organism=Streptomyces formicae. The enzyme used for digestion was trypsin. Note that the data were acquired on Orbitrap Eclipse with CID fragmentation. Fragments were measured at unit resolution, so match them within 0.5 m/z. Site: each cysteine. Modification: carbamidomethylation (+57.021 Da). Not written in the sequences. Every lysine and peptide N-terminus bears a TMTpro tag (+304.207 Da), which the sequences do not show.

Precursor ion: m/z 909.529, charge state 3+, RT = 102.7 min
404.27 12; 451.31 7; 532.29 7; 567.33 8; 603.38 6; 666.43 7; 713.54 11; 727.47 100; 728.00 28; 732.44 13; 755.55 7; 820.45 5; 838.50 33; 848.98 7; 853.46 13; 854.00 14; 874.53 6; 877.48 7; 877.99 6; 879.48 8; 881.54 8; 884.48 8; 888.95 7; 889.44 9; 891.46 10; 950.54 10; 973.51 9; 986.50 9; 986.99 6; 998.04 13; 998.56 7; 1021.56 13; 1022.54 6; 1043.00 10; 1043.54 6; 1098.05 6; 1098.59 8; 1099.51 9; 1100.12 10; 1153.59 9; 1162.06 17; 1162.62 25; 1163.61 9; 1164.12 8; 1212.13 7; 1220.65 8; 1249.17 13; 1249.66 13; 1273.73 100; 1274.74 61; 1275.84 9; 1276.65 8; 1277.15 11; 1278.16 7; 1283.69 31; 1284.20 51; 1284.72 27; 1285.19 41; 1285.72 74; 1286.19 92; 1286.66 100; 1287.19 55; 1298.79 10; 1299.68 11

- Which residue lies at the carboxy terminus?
  Arginine (R).

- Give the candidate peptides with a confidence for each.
  VQAEFAAKPYEELIQLIR (confidence 0.99)

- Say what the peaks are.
  m/z 404.27: b1
m/z 532.29: b2
m/z 603.38: b3
m/z 727.47: b8^2
m/z 732.44: b4
m/z 755.55: y6
m/z 854.00: y11^2
m/z 879.48: b5
m/z 884.48: y7
m/z 889.44: y12^2
m/z 950.54: b6
m/z 986.50: b12^2
m/z 998.04: y14^2
m/z 1021.56: b7
m/z 1022.54: b7 M+1
m/z 1043.00: b13^2
m/z 1098.59: y16^2
m/z 1100.12: b14^2
m/z 1162.62: y17^2
m/z 1164.12: b15^2
m/z 1220.65: b16^2
m/z 1273.73: y10
m/z 1274.74: y10 M+1
m/z 1277.15: b17^2

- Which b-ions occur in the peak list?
  b1, b2, b3, b4, b5, b6, b7, b8, b12, b13, b14, b15, b16 and b17.

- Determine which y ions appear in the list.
  y6, y7, y10, y11, y12, y14, y16 and y17.

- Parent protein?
  Uncharacterized protein (KY5_2021, A0A291Q5P7), residues 64 to 81.